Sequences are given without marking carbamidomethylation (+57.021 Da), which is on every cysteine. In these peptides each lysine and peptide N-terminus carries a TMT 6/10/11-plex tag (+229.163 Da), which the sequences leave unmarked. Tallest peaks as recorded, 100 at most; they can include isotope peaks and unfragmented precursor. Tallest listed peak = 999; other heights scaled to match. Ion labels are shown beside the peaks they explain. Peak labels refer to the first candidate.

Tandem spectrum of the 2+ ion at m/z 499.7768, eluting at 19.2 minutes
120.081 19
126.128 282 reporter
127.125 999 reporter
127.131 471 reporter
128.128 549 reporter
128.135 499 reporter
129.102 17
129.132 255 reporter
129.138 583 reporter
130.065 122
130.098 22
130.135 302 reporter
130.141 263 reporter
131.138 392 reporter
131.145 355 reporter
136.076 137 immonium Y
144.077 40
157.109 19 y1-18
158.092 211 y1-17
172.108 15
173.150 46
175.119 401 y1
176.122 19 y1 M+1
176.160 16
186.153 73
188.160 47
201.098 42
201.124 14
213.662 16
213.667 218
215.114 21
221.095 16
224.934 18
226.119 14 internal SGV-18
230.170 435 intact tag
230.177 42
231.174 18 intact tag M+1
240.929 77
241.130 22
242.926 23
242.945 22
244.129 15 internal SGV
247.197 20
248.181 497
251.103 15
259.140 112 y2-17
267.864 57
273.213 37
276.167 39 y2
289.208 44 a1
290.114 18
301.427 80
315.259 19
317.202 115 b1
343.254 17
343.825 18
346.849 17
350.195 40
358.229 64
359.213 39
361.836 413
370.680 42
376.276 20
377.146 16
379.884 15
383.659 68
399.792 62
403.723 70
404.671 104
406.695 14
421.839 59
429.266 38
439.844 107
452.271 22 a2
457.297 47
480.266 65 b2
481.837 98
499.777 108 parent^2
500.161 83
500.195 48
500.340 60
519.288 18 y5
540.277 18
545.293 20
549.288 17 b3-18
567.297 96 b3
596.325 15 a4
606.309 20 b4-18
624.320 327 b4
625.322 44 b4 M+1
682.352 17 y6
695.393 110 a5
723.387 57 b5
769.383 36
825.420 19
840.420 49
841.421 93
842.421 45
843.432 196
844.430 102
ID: SYSGVTR (confidence 0.99)
Molecular formula: C40[13C]4H72N11[15N]O14
Mass error: -0.5 ppm
Backbone bonds with an ion: 6 of 6
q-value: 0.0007
Protein: Septin-9 (Septin9, Q80UG5)
Protein positions: 4-10
Order taken from the database: none

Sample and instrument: The sample comes from Mus musculus. Sample conditions: run type: fraction series; material: hippocampus; time: 12 months of age; extract: RIPA-insoluble fraction (8 M urea, 2% SDS); tmt mix: wild type and N40K transgenic; fraction: 35. The protein sample was treated with trypsin for digestion. Acquisition details: instrument Q Exactive HF, fragmentation HCD.